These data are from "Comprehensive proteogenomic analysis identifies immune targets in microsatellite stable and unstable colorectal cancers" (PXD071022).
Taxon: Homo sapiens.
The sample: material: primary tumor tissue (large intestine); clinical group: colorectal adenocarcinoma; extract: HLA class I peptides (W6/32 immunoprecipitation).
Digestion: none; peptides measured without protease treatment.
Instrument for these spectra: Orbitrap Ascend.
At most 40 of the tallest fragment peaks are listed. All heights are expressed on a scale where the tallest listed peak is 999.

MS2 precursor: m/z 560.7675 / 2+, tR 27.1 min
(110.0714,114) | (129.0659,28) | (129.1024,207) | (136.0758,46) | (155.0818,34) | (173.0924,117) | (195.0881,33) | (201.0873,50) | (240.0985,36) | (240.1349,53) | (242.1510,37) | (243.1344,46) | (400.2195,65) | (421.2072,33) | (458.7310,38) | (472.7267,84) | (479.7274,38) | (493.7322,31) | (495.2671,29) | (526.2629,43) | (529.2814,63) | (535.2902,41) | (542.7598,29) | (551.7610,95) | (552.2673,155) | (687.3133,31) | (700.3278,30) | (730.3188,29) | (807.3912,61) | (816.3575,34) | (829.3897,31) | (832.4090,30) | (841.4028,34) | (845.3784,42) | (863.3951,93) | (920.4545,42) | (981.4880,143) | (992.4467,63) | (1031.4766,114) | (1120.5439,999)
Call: KEYDTLGHSA
Confidence in the match: 99%
Modified residues: none | Molecular formula: C48H73N13O18 | Calculated mass: 1119.5197 Da | Matched intensity: 25% | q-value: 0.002 | From protein: DnaJ homolog subfamily B member 9 (DNAJB9, Q9UBS3) | Location: 84-93 | Taxon: Homo sapiens | Observed mass: 1119.520 Da
Fragment annotation: imm(H) (110.0714), imm(Y) (136.0758), b2-H2O (240.1349), b3 (421.2072), b8 2+ (472.7267), prec-H2O 2+ (551.7610), y7 (700.3278), b7 (807.3912), y8-H2O (845.3784), y8 (863.3951), y9 (992.4467), b9 (1031.4766)